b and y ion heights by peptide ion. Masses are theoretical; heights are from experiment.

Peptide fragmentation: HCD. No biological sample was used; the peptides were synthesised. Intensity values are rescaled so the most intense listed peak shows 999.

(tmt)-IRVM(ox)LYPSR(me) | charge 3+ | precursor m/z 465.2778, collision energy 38
m/z 187.113; relInt 110; ann y3(2+)
m/z 189.135; relInt 649; ann y1
m/z 250.181; relInt 230; ann b2(2+)
m/z 268.645; relInt 40; ann y4(2+)
m/z 276.167; relInt 90; ann y2
m/z 299.716; relInt 30; ann b3(2+)
m/z 343.254; relInt 110; ann b1
m/z 373.219; relInt 999; ann y3
m/z 429.775; relInt 50; ann b5(2+)
m/z 499.355; relInt 20; ann b2
m/z 511.307; relInt 90; ann b6(2+)
m/z 536.283; relInt 420; ann y4
m/z 559.833; relInt 30; ann b7(2+)
m/z 598.424; relInt 20; ann b3
m/z 603.349; relInt 50; ann b8(2+)
m/z 649.367; relInt 230; ann y5

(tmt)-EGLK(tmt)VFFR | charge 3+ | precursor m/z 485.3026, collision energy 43
m/z 175.119; relInt 739; ann y1
m/z 322.187; relInt 100; ann y2
m/z 359.213; relInt 160; ann b1
m/z 416.234; relInt 190; ann b2
m/z 443.792; relInt 999; ann b4(2+)
m/z 463.295; relInt 40; ann y5(2+)
m/z 469.256; relInt 90; ann y3
m/z 493.326; relInt 490; ann b5(2+)
m/z 519.837; relInt 20; ann y6(2+)
m/z 529.318; relInt 130; ann b3
m/z 548.347; relInt 240; ann y7(2+)
m/z 566.860; relInt 190; ann b6(2+)
m/z 568.324; relInt 90; ann y4
m/z 640.394; relInt 100; ann b7(2+)
m/z 1095.688; relInt 20; ann y7

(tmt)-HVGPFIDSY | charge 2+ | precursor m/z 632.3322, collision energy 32
m/z 182.081; relInt 330; ann y1
m/z 269.113; relInt 300; ann y2
m/z 310.690; relInt 190; ann b4(2+)
m/z 367.229; relInt 529; ann b1
m/z 384.140; relInt 40; ann y3
m/z 384.224; relInt 999; ann b5(2+)
m/z 440.766; relInt 180; ann b6(2+)
m/z 466.298; relInt 569; ann b2
m/z 497.224; relInt 10; ann y4
m/z 498.279; relInt 949; ann b7(2+)
m/z 523.319; relInt 929; ann b3
m/z 541.795; relInt 160; ann b8(2+)
m/z 620.372; relInt 30; ann b4
m/z 767.440; relInt 699; ann b5
m/z 798.367; relInt 10; ann y7
m/z 880.524; relInt 190; ann b6
m/z 995.551; relInt 220; ann b7
m/z 1082.583; relInt 30; ann b8

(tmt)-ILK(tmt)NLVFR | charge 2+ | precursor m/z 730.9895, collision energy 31
m/z 175.119; relInt 999; ann y1
m/z 322.187; relInt 190; ann y2
m/z 343.254; relInt 559; ann b1
m/z 421.256; relInt 100; ann y3
m/z 456.338; relInt 180; ann b2
m/z 464.323; relInt 40; ann b4(2+)
m/z 503.324; relInt 40; ann y6(2+)
m/z 520.865; relInt 210; ann b5(2+)
m/z 534.340; relInt 100; ann y4
m/z 559.866; relInt 200; ann y7(2+)
m/z 570.399; relInt 609; ann b6(2+)
m/z 643.934; relInt 460; ann b7(2+)
m/z 648.383; relInt 150; ann y5
m/z 813.596; relInt 180; ann b3
m/z 927.639; relInt 120; ann b4
m/z 1005.641; relInt 260; ann y6
m/z 1040.723; relInt 160; ann b5
m/z 1118.725; relInt 759; ann y7
m/z 1139.792; relInt 380; ann b6
m/z 1286.860; relInt 849; ann b7

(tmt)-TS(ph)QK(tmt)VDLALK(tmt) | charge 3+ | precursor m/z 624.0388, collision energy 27
m/z 331.218; relInt 20; ann b1
m/z 376.276; relInt 100; ann y1
m/z 489.360; relInt 90; ann y2
m/z 492.270; relInt 180; ann b4(2+)
m/z 498.216; relInt 90; ann b2
m/z 541.804; relInt 240; ann b5(2+)
m/z 560.397; relInt 100; ann y3
m/z 599.318; relInt 999; ann b6(2+)
m/z 622.921; relInt 110; ann y7(2+)
m/z 655.860; relInt 130; ann b7(2+)
m/z 673.481; relInt 350; ann y4
m/z 686.950; relInt 310; ann y8(2+)
m/z 691.378; relInt 110; ann b8(2+)
m/z 747.920; relInt 40; ann b9(2+)
m/z 770.449; relInt 20; ann y9(2+)
m/z 788.508; relInt 70; ann y5
m/z 887.576; relInt 30; ann y6

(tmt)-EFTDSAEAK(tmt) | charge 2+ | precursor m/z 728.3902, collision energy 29
m/z 359.213; relInt 370; ann b1
m/z 376.276; relInt 200; ann y1
m/z 447.313; relInt 420; ann y2
m/z 506.281; relInt 180; ann b2
m/z 576.355; relInt 120; ann y3
m/z 607.329; relInt 110; ann b3
m/z 647.393; relInt 70; ann y4
m/z 722.356; relInt 999; ann b4
m/z 734.425; relInt 929; ann y5
m/z 809.388; relInt 90; ann b5
m/z 849.452; relInt 160; ann y6
m/z 880.425; relInt 140; ann b6
m/z 950.499; relInt 210; ann y7
m/z 1009.468; relInt 310; ann b7
m/z 1080.505; relInt 150; ann b8
m/z 1097.568; relInt 300; ann y8

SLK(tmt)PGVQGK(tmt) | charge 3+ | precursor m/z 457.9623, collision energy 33
m/z 201.123; relInt 80; ann b2
m/z 217.152; relInt 50; ann y2(2+)
m/z 279.694; relInt 40; ann b3(2+)
m/z 281.182; relInt 80; ann y3(2+)
m/z 330.716; relInt 30; ann y4(2+)
m/z 356.731; relInt 60; ann b5(2+)
m/z 376.276; relInt 360; ann y1
m/z 406.266; relInt 90; ann b6(2+)
m/z 407.753; relInt 649; ann y6(2+)
m/z 433.297; relInt 939; ann y2
m/z 470.295; relInt 20; ann b7(2+)
m/z 558.381; relInt 999; ann b3
m/z 561.356; relInt 919; ann y3
m/z 586.382; relInt 200; ann y7(2+)
m/z 660.424; relInt 110; ann y4
m/z 712.456; relInt 110; ann b5
m/z 717.446; relInt 240; ann y5
m/z 811.524; relInt 60; ann b6
m/z 814.498; relInt 160; ann y6

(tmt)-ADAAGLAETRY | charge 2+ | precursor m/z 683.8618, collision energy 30
m/z 182.081; relInt 70; ann y1
m/z 301.207; relInt 220; ann b1
m/z 416.234; relInt 789; ann b2
m/z 439.230; relInt 999; ann y3
m/z 487.271; relInt 160; ann b3
m/z 558.308; relInt 190; ann b4
m/z 593.325; relInt 380; ann b10(2+)
m/z 615.330; relInt 390; ann b5
m/z 728.414; relInt 360; ann b6
m/z 799.451; relInt 300; ann b7
m/z 809.415; relInt 140; ann y7
m/z 880.452; relInt 100; ann y8
m/z 928.494; relInt 529; ann b8
m/z 951.489; relInt 370; ann y9
m/z 1029.541; relInt 60; ann b9
m/z 1066.516; relInt 150; ann y10

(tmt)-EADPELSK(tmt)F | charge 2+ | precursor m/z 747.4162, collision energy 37
m/z 359.213; relInt 190; ann b1
m/z 430.250; relInt 90; ann b2
m/z 523.344; relInt 100; ann y2
m/z 545.277; relInt 999; ann b3
m/z 610.376; relInt 160; ann y3
m/z 642.330; relInt 20; ann b4
m/z 664.877; relInt 60; ann b8(2+)
m/z 723.460; relInt 120; ann y4
m/z 771.372; relInt 130; ann b5
m/z 852.503; relInt 30; ann y5
m/z 884.456; relInt 70; ann b6
m/z 949.556; relInt 739; ann y6
m/z 971.488; relInt 40; ann b7
m/z 1064.583; relInt 50; ann y7
m/z 1135.620; relInt 50; ann y8

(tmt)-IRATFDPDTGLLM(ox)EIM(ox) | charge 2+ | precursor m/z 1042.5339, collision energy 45
m/z 166.053; relInt 657; ann y1
m/z 279.137; relInt 205; ann y2
m/z 343.254; relInt 178; ann b1
m/z 499.355; relInt 137; ann b2
m/z 570.393; relInt 41; ann b3
m/z 573.311; relInt 301; ann b8(2+)
m/z 623.835; relInt 96; ann b9(2+)
m/z 652.346; relInt 287; ann b10(2+)
m/z 671.440; relInt 27; ann b4
m/z 708.888; relInt 41; ann b11(2+)
m/z 818.509; relInt 96; ann b5
m/z 933.536; relInt 999; ann b6
m/z 1145.615; relInt 96; ann b8
m/z 1303.684; relInt 41; ann b10

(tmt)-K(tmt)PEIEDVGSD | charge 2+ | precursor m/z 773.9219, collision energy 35
m/z 134.045; relInt 20; ann y1
m/z 221.077; relInt 50; ann y2
m/z 278.098; relInt 20; ann y3
m/z 528.329; relInt 80; ann b5(2+)
m/z 585.842; relInt 999; ann b6(2+)
m/z 587.428; relInt 170; ann b1
m/z 635.376; relInt 110; ann b7(2+)
m/z 663.887; relInt 140; ann b8(2+)
m/z 707.403; relInt 40; ann b9(2+)
m/z 813.523; relInt 30; ann b3
m/z 926.608; relInt 10; ann b4
m/z 960.416; relInt 10; ann y9
m/z 1055.650; relInt 10; ann b5
m/z 1170.677; relInt 40; ann b6

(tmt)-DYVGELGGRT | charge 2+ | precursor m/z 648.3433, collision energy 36
m/z 120.066; relInt 40; ann y1
m/z 276.167; relInt 20; ann y2
m/z 333.188; relInt 30; ann y3
m/z 345.197; relInt 769; ann b1
m/z 390.210; relInt 70; ann y4
m/z 503.294; relInt 430; ann y5
m/z 508.260; relInt 360; ann b2
m/z 588.814; relInt 430; ann b9(2+)
m/z 607.329; relInt 360; ann b3
m/z 632.336; relInt 40; ann y6
m/z 664.350; relInt 280; ann b4
m/z 689.358; relInt 300; ann y7
m/z 788.426; relInt 210; ann y8
m/z 793.393; relInt 999; ann b5
m/z 906.477; relInt 290; ann b6
m/z 951.489; relInt 819; ann y9
m/z 963.498; relInt 190; ann b7
m/z 1020.520; relInt 170; ann b8